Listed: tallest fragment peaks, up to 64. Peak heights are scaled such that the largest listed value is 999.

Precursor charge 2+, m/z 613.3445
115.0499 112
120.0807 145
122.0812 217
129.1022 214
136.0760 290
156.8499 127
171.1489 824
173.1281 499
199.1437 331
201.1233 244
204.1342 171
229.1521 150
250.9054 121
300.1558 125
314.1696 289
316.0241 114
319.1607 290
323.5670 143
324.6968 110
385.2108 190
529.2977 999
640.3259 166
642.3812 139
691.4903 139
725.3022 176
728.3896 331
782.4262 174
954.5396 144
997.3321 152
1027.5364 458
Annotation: y2 +GK = 204.1342, y3 +D = 319.1607, y5 +PI = 529.2977, y7 +AQ = 728.3896, y10 +N(deam)AL = 1027.5364, b2 +VV = 199.1437, b3 +N(deam) = 314.1696, b4 +A = 385.2108, y1-H2O = 129.1022, y6-NH3 = 640.3259, a2 = 171.1489, int. N(deam)AL = 300.1558
Call: VVN(deam)ALAQPIDGK, almost certain, 99%
Chemical formula: C54H92N14O18; Theoretical neutral mass: 1224.6714 Da; Mass error: +2.5 ppm; Measured neutral mass: 1224.674 Da; Order taken from the database: A6-Q7, P8-I9, G11-K12

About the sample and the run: The sample analysed here came from Physcomitrium patens. The sample: material: protonema; treatment: high light; time: 1 h; mixed genotypes: wild type background (plastid roGFP2 sensor line) and gr1 knockout. Cleavage enzyme: trypsin. Recorded with HCD fragmentation (instrument: Q Exactive).